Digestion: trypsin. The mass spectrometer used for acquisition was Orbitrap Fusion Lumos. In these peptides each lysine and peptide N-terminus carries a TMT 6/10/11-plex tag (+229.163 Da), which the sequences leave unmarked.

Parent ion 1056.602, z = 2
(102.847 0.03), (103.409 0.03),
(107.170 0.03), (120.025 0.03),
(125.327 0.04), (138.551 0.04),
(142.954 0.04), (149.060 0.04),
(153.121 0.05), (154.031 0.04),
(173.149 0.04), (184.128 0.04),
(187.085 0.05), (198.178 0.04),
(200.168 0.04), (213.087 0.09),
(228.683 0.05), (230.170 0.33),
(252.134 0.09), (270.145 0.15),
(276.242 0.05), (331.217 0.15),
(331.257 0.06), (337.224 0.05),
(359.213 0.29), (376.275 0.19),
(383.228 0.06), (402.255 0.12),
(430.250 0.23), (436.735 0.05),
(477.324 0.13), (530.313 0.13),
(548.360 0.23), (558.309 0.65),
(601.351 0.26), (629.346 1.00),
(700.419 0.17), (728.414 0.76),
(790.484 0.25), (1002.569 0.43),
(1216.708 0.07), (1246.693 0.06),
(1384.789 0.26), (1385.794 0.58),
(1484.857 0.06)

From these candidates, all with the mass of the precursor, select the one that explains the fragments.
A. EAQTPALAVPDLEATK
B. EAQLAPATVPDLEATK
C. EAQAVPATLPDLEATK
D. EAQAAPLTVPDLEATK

Answer: C
How many b and y ions match? 8 for A, 8 for B, 12 for C and 9 for D.

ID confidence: 99%
Fragment assignments: 629.346 is b4, 728.414 is b5, 558.309 is b3, 1002.569 is y7, 230.170 is whole tag, 359.213 is b1, 601.351 is a4, 1384.789 is y11, 790.484 is y5, 430.250 is b2, 548.360 is y3, 376.275 is y1, 700.419 is a5, 270.145 is int. PAT, 331.217 is a1, 477.324 is y2, 530.313 is a3, 402.255 is a2, 213.087 is int. PD, 252.134 is int. PAT-H2O, 1216.708 is y9, 383.228 is int. PATL